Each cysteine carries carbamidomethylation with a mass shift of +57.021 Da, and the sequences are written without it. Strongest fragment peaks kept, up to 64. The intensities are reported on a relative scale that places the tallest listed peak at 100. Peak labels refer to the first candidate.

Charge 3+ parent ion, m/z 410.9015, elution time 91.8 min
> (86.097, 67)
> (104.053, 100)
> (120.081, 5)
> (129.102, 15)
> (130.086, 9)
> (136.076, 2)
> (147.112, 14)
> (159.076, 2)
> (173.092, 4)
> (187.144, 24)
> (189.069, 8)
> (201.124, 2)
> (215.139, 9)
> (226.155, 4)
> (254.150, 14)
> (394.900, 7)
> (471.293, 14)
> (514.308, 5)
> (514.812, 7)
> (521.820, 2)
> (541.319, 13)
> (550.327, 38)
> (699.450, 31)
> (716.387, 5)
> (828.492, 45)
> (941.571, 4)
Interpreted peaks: 147.112 [y1], 699.450 [y6], 828.492 [y7], 941.571 [y8], 471.293 [y8^2], 521.820 [y9^2], 550.327 [y10^2], 189.069 [b2], 129.102 [y1-18], 130.086 [y1-17], 541.319 [y10-18^2], 159.076 [internal-GT], 187.144 [internal-TI-28], 201.124 [internal-SL], 215.139 [internal-TI], 86.097 [imm(L/I)], 104.053 [imm(M)]
Rank 1: MGTIESLRPVK
Confidence: 99%
Other possibilities: none
Modifications: none
Formula: C53H95N15O16S
Precursor mass error: +2.0 ppm
Bonds covered: 6 of 10
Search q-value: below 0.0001
Protein: Outer membrane lipoprotein (slyB, Q88NS3)
Protein's organism: Pseudomonas putida
Residues the ladder does not order: S6-V10

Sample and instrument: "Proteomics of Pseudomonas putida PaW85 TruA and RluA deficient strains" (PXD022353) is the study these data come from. Sample from Pseudomonas putida KT2440. Conditions of this sample: strain: PaW85 (KT2440 isogenic); material: whole cells; genotype: rluA deletion; medium: M9 glucose + casamino acids; time: mid-log phase. Digestion was done with trypsin. The instrument used was LTQ Orbitrap XL.